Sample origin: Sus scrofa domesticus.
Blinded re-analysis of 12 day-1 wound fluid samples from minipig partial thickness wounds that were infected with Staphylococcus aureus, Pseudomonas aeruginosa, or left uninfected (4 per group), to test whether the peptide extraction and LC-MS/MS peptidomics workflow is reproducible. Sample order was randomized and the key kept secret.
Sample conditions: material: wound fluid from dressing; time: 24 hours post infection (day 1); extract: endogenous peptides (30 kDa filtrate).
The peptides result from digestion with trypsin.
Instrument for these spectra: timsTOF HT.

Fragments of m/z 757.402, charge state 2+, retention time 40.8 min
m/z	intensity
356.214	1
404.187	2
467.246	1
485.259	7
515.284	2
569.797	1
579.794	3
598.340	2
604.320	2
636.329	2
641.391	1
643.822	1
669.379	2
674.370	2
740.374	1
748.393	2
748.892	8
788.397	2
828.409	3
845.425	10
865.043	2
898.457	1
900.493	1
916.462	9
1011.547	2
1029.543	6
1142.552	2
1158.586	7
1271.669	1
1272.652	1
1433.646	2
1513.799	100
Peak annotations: b3 at 356.21 | b4-H2O at 467.25 | b4 at 485.26 | y10(2+) at 515.28 | y11(2+) at 579.79 | b5 at 598.34 | y12(2+) at 636.33 | b6 at 669.38 | y6 at 674.37 | precursor-H2O(2+) at 748.39 | precursor-NH3(2+) at 748.89 | y7 at 788.40 | y8-NH3 at 828.41 | y8 at 845.43 | y9-H2O at 898.46 | y9 at 916.46 | y10-H2O at 1011.55 | y10 at 1029.54 | y11 at 1158.59 | y12 at 1271.67 | precursor at 1513.80
Assignment: EILELAGNAARDNK, probability 99%
Molecular formula: C63H108N20O23
Calculated mass: 1512.7896 Da
Explained intensity: 91%
Bonds covered: 7 of 13
Termini: one end was not made by the enzyme
Order taken from the database: E1-I2, A9-K14